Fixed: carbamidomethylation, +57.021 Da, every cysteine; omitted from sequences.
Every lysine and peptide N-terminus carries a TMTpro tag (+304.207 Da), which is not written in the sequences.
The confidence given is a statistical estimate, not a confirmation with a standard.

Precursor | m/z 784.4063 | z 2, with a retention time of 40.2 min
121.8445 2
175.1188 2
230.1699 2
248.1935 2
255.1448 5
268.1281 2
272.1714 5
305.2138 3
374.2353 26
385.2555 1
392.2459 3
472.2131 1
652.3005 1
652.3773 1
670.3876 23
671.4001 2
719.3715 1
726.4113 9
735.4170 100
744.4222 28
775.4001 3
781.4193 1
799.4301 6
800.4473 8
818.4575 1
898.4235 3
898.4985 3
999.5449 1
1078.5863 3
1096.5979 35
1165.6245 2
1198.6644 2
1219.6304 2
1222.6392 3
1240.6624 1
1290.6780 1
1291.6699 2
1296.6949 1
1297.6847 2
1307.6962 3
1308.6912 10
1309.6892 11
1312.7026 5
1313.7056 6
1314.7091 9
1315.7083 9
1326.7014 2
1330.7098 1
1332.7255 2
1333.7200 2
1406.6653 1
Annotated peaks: 175.1188 is y1, 255.1448 is y2-17, 272.1714 is y2, 305.2138 is tag ion, 385.2555 is y3, 472.2131 is b1, 652.3005 is b3-18, 652.3773 is y6-18, 670.3876 is y6, 671.4001 is b4-98, 735.4170 is precursor-98^2+, 775.4001 is precursor-18^2+, 781.4193 is y7-18, 799.4301 is y7, 800.4473 is b5-98, 898.4235 is b5, 898.4985 is y8, 999.5449 is y9, 1078.5863 is y10-18, 1096.5979 is y10, 1198.6644 is b9-98
Peptide: S(ph)PTVEPSTLPR
Confidence in the match: almost certain, 99%
Modified residues: phosphorylation on S1; Chemical formula: C59[13C]7H112N15[15N]2O24P; Theoretical neutral mass: 1566.7979 Da; Error: +0.1 ppm; Share of listed intensity explained: 58%; Bond coverage: 8 of 10; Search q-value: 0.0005; Observed mass: 1566.798 Da

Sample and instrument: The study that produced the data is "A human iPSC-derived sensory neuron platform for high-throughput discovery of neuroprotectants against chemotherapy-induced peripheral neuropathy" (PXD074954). Material from Homo sapiens was analysed. Conditions of this sample: run type: fraction series; extract: Fe-NTA phosphopeptide enrichment; fraction: 19. Protease used: trypsin. Instrument: Orbitrap Ascend, HCD.